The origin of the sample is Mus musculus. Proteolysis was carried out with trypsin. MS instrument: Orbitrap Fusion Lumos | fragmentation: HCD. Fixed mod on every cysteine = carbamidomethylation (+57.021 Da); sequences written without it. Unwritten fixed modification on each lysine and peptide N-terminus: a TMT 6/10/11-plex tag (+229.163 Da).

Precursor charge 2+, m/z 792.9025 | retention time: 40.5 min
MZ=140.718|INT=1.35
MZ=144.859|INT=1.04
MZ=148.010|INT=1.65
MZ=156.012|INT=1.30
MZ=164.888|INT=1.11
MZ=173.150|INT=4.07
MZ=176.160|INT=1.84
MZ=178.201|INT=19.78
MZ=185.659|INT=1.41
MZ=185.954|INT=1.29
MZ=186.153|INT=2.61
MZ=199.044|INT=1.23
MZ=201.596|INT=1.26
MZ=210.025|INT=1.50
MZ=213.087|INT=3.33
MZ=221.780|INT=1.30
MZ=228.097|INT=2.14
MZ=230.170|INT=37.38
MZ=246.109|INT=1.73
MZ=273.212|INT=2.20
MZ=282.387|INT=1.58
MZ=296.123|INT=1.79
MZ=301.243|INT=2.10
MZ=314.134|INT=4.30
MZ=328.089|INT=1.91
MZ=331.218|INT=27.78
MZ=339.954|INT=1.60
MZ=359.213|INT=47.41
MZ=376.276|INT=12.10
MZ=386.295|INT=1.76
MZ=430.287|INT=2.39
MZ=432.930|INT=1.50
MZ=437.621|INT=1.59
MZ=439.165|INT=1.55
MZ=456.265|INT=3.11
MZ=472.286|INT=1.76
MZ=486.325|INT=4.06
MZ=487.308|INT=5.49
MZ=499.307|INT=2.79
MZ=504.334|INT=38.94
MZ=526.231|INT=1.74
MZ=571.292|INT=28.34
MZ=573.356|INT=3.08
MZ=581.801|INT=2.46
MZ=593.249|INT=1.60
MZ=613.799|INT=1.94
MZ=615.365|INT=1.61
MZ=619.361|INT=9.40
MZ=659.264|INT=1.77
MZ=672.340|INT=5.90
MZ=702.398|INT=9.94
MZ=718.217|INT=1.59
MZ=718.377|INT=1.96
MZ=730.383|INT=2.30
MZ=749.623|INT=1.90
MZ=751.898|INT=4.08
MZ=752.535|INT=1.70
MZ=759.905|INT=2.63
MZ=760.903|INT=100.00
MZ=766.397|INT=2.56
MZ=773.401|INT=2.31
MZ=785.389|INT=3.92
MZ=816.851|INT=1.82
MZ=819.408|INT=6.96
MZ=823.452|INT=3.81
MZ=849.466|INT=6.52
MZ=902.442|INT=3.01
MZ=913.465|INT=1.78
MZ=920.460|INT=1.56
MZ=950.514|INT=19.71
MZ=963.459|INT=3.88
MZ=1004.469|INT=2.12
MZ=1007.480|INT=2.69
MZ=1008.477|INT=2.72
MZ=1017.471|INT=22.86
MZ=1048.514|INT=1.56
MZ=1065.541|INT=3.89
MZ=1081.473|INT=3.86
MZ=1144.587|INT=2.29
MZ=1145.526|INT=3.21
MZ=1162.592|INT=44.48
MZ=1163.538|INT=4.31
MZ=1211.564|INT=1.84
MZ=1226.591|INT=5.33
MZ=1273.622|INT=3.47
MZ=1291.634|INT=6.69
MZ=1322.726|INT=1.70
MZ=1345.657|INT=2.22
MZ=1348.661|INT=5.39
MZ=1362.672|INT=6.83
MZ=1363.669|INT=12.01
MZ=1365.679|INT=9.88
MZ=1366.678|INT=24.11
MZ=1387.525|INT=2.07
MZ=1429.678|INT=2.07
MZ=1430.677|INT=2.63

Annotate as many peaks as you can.
y1 +K (376.276); y2 +Q (504.334); y3 +D (619.361); y4 +M[Oxidation] (766.397); y5 +F (913.465); y8 +PDT (1226.591); y8(2+) (613.799); b1 +E (359.213); b2 +P (456.265); b3 +D (571.292); b4 +T (672.340); b5 +F (819.408); b7 +M[Oxidation]D (1081.473); y2-18 (486.325); y2-17 (487.308); y4-64 (702.398); y5-64 (849.466); y6-64 (950.514); y7-64 (1065.541); y8-64 (1162.592); y8-64(2+) (581.801); b6-64 (902.442); b7-64 (1017.471); b8-64 (1145.526); a1 (331.218); precursor-64(2+) (760.903); int PDT-18 (296.123); int PDT (314.134); tag ion (230.170)

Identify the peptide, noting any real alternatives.
EPDTFM[Oxidation]DQK - 0.99

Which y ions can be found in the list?
y1, y2, y3, y4, y5 and y8.

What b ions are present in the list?
b1, b2, b3, b4, b5 and b7.

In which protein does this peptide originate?
Cadherin-1 (Cdh1, P09803), residues 514 to 522.